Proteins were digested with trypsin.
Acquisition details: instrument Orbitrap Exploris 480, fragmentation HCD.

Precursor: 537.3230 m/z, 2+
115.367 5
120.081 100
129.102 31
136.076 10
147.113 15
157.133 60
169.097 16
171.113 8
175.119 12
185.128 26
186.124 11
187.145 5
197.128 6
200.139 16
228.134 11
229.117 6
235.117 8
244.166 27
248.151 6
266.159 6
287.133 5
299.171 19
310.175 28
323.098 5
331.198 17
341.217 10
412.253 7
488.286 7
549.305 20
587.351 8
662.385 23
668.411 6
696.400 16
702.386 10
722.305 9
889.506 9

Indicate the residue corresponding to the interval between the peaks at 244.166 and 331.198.
That is a gap of 87.032, so it matches serine (S) (residue mass 87.032).

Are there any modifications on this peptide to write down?
No reportable modification.

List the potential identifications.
{"ALNILAFSPK": 0.99}

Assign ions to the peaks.
immonium F = 120.08, y1-H2O = 129.10, y1 = 147.11, a2 = 157.13, b2 = 185.13, int LN-CO = 200.14, int LN = 228.13, y2 = 244.17, b3 = 299.17, y3 = 331.20, int LNI = 341.22, b4 = 412.25, y5 = 549.31, y6 = 662.39, y8 = 889.51

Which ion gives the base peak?
The ion at m/z 120.081 is immonium F, corresponding to the immonium ion of phenylalanine.

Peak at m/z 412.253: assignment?
The annotation at m/z 412.253 is b4, which stands for the first 4 residues (ALNI), charge 1+.

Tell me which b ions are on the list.
b2, b3 and b4.